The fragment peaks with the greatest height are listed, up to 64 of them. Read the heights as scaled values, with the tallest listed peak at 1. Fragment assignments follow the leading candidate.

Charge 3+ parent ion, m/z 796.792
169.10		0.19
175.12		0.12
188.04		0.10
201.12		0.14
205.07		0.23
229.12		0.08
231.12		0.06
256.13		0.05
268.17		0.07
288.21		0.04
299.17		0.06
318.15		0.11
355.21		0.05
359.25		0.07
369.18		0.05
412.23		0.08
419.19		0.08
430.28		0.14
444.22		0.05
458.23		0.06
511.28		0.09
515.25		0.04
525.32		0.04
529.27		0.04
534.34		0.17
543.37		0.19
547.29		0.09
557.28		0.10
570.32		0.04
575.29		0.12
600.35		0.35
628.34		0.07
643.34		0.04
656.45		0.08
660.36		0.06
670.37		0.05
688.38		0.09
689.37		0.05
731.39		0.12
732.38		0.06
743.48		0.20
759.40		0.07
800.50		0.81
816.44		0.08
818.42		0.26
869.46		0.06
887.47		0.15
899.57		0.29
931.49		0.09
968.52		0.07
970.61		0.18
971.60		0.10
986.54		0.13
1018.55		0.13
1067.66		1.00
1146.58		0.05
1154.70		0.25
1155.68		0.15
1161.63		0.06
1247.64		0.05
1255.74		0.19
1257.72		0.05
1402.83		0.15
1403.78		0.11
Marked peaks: 169.10 [int(PA)], 175.12 [y_1], 201.12 [int(SI)], 205.07 [b_2], 256.13 [int(SPA)], 268.17 [int(PAV)], 288.21 [y_2], 318.15 [b_3], 359.25 [y_3], 419.19 [b_4], 430.28 [y_4], 525.32 [y_11-18^2], 534.34 [y_11^2], 543.37 [y_5], 547.29 [a_6], 557.28 [b_6-18], 575.29 [b_6], 656.45 [y_6], 670.37 [b_7-18], 688.38 [b_7], 743.48 [y_7], 759.40 [b_8], 800.50 [y_8], 816.44 [b_9], 869.46 [b_10-18], 887.47 [b_10], 899.57 [y_9], 968.52 [b_11-18], 970.61 [y_10], 986.54 [b_11], 1067.66 [y_11], 1154.70 [y_12], 1255.74 [y_13], 1402.83 [y_14]
Best candidate: GM[+15.9949]LTGVIAGAVFTSPAVGSILAAIR (high)
Modifications: oxidation on M2; Formula: C107H182N28O31S; Explained intensity: 69%; Bond coverage: 22 of 24; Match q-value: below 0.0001; From protein: Triokinase/FMN cyclase (TKFC, Q3LXA3); Taxon: Homo sapiens; Measured neutral mass: 2387.354 Da; Stretches of unproven order: G1-M2, G5-V6

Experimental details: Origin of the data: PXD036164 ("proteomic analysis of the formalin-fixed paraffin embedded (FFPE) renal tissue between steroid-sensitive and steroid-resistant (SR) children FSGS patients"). Species: Homo sapiens. Recorded for this sample: material: kidney biopsy, formalin-fixed paraffin-embedded; clinical group: focal segmental glomerulosclerosis (children). The protein sample was treated with trypsin for digestion. Fragment spectra were generated by HCD and measured on Q Exactive HF.